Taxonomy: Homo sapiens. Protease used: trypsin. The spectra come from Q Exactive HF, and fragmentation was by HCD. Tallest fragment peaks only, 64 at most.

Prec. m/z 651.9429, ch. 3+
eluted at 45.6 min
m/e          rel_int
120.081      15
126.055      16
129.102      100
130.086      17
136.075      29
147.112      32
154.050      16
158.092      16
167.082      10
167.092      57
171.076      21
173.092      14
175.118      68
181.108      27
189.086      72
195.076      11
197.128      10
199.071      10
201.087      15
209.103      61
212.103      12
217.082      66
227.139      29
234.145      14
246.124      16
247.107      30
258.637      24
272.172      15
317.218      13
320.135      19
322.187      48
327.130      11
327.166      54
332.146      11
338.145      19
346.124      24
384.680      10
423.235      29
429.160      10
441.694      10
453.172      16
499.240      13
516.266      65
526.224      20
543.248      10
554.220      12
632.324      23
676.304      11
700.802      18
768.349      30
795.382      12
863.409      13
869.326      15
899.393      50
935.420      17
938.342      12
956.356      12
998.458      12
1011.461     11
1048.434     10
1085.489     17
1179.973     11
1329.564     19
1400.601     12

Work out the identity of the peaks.
175.118  y1
322.187  y2
516.266  y3
258.637  y3(2+)
327.166  y4(2+)
768.349  y5
384.680  y5(2+)
899.393  y6
998.458  y7
1085.489  y8
543.248  y8(2+)
1329.564  y10
1400.601  y11
700.802  y11(2+)
217.082  b2
346.124  b3
554.220  b5
869.326  b8
956.356  b9
158.092  y1-17
499.240  y3-17
199.071  b2-18
938.342  b9-18
189.086  a2
526.224  a5
173.092  internal EA-28
181.108  internal AH-28
201.087  internal EA
209.103  internal AH
320.135  internal EAH-18
332.146  internal HH[+57.0215]
338.145  internal EAH
453.172  internal HAED
120.081  F immonium

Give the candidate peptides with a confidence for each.
1) SEEAHAEDSVMDHH[+57.0215]FR, probability 90%

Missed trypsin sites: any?
Zero.

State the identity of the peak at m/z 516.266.
Identity of m/z 516.266: y3 - the last 3 residues (HFR), charge 1+.